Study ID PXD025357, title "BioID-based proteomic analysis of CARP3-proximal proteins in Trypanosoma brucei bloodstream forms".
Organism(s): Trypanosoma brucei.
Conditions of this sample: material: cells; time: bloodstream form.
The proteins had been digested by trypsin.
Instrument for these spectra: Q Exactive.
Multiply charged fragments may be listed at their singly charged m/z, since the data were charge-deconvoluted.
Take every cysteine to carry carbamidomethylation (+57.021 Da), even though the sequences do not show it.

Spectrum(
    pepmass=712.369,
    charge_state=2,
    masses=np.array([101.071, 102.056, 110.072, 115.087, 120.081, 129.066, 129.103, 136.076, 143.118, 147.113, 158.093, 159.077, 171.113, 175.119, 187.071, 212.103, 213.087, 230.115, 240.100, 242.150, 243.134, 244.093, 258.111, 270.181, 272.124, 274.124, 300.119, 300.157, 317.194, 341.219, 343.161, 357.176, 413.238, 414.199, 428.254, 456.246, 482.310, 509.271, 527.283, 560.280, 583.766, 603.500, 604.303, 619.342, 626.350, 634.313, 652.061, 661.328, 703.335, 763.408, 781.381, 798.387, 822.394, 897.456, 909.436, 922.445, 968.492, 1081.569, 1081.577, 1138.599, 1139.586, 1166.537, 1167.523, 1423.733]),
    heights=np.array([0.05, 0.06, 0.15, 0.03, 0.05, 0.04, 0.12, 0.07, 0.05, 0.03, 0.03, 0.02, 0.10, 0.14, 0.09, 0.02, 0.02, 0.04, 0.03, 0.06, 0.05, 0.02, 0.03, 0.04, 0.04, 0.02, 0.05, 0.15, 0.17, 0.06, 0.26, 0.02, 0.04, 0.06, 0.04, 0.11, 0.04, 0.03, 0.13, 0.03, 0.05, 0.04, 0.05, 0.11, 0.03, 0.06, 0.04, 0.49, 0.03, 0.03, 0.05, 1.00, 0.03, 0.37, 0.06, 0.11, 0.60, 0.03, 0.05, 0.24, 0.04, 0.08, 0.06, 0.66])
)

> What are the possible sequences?
1) ADVGIAVHGATDAAR	99%

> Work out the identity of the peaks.
int GA-CO at 101.071; imm. H at 110.072; int GA at 129.066; int GI-CO at 143.118; y1-NH3 at 158.093; a2 at 159.077; int GI at 171.113; y1 at 175.119; b2 at 187.071; int GAT-H2O at 212.103; int GAT at 230.115; int GIA at 242.150; int DAA at 258.111; int VGI at 270.181; int DVG at 272.124; y3 at 317.194; int VGIA at 341.219; b4 at 343.161; a5 at 428.254; b5 at 456.246; b6-H2O at 509.271; b6 at 527.283; y6 at 604.303; y13++ at 619.342; b7 at 626.350; y7 at 661.328; b8 at 763.408; y8 at 798.387; y9 at 897.456; y10 at 968.492; y11 at 1081.577; y12 at 1138.599; precursor at 1423.733

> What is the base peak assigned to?
The ion observed at m/z 798.387 is y8. It represents the last 8 residues (HGATDAAR), charge 1+.